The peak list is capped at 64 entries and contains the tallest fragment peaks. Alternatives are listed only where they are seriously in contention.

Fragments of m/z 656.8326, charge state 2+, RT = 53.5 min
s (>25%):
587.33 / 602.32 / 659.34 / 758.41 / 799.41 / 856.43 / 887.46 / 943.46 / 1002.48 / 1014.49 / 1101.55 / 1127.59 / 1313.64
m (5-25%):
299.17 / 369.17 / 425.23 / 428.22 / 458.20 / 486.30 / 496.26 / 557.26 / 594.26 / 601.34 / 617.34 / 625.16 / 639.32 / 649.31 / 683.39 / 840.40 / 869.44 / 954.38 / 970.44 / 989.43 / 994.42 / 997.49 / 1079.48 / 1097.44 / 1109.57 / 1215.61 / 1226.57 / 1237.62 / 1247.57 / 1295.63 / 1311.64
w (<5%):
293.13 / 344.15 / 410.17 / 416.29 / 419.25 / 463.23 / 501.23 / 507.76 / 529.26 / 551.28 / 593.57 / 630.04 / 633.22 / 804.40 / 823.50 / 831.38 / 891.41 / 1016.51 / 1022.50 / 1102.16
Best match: GQLASGPDPAFPR 99%
PTMs: none
Monoisotopic mass: 1311.6571 Da
Share of listed intensity explained: 34%
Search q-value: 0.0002
Neutral mass: 1311.651 Da
Order taken from the database: G1-Q2, P7-D8, P9-R13
Peak annotations:
  587.33 y5
  799.41 y7
  856.43 y8
  943.46 y9
  1014.49 y10
  507.76 y10(2+)
  1127.59 y11
  299.17 b3
  463.23 y9-H2O(2+)
  1109.57 y11-H2O
  1237.62 y12-H2O

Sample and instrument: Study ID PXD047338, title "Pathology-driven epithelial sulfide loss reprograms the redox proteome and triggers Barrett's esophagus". The sample originates from Homo sapiens. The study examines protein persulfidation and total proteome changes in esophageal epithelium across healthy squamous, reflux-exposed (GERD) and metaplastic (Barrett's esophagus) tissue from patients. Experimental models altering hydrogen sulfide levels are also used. Conditions of this sample: material: esophageal biopsy. Cleavage enzyme: trypsin. Spectra from timsTOF Pro 2.